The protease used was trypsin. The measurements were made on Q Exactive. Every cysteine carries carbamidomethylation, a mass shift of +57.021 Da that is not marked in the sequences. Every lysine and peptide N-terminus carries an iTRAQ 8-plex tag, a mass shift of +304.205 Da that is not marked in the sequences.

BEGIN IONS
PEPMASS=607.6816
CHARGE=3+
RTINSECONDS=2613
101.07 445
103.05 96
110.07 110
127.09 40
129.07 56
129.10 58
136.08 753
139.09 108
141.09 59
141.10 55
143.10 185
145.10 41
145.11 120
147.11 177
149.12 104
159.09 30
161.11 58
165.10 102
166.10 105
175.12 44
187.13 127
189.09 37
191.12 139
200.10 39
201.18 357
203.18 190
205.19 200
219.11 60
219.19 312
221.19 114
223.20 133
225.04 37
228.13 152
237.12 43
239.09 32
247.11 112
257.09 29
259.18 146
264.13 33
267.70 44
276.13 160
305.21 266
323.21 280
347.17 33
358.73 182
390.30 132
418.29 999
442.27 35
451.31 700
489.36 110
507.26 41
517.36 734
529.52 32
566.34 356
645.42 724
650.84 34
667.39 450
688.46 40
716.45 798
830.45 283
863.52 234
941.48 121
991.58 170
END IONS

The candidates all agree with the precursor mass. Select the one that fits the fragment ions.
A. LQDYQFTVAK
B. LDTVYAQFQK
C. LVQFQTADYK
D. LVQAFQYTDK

LVQAFQYTDK (D). Tally of matched b and y ions: 2 for A, 2 for B, 4 for C and 10 for D.

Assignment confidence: high, 99%
Peak assignments: {"imm(Q)": 101.07, "imm(Y)": 136.08, "internal-AF-28": 191.12, "internal-QA": 200.10, "internal-AF": 219.11, "internal-VQ": 228.13, "internal-FQ": 276.13, "whole tag": 305.21, "internal-QAF": 347.17, "a1": 390.30, "b1": 418.29, "y1": 451.31, "a2": 489.36, "b2": 517.36, "y2": 566.34, "b3": 645.42, "y3": 667.39, "a4": 688.46, "b4": 716.45, "y4": 830.45, "b5": 863.52, "y5-17": 941.48, "b6": 991.58}